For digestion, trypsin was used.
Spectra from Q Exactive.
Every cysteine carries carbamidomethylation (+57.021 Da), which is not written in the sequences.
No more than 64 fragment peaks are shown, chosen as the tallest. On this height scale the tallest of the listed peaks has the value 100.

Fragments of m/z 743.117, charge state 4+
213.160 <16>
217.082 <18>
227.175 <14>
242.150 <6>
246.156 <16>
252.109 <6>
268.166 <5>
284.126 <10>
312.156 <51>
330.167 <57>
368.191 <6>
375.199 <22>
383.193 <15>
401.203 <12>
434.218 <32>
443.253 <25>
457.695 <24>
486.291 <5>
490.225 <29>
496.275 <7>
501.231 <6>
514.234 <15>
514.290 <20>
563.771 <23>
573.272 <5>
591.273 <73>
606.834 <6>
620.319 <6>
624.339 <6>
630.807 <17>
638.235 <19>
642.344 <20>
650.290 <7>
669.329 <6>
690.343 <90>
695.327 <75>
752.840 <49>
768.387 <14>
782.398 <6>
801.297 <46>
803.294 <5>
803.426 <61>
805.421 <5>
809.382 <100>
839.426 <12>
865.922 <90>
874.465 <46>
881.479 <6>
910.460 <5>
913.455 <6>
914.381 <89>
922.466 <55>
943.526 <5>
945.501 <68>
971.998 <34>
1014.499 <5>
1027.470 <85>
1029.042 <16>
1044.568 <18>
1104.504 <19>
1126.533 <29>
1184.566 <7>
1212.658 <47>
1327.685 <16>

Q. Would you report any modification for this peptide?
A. No, none.

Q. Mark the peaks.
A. y3 +MQR (434.22), y5 +TD (650.29), y9 (1104.50), y10++ +R (630.81), y11++ +E (695.33), y12++ +D (752.84), y13++ +I (809.38), y14++ +L (865.92), y15++ +L (922.47), y16++ +V (972.00), b2 +NH (252.11), b5 +PEC (638.24), b6 +Y (801.30), b7 +L (914.38), b7++ (457.70), b8 +I (1027.47), b8++ (514.23), b9 +V (1126.53), b9++ (563.77), b10++ +L (620.32), y15-H2O++ (913.46), b13-NH3++ (782.40), int(IV) (213.16), int(TD) (217.08), int(LI) (227.18), int(EVT-H2O) (312.16), int(EVT) (330.17)

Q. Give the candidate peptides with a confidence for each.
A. NHPECYLIVLLIDERPEEVTDMQR [almost certain, 99%]

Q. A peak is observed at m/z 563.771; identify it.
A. m/z 563.771, ion b9++, the first 9 residues (NHPECYLIV), charge 2+.

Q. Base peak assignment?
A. That's y13++ at m/z 809.382, in other words the last 13 residues (IDERPEEVTDMQR), charge 2+.

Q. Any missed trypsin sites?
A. No, none.

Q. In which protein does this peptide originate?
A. Transcription termination factor Rho (rho, A1AXX5), residues 214 to 237.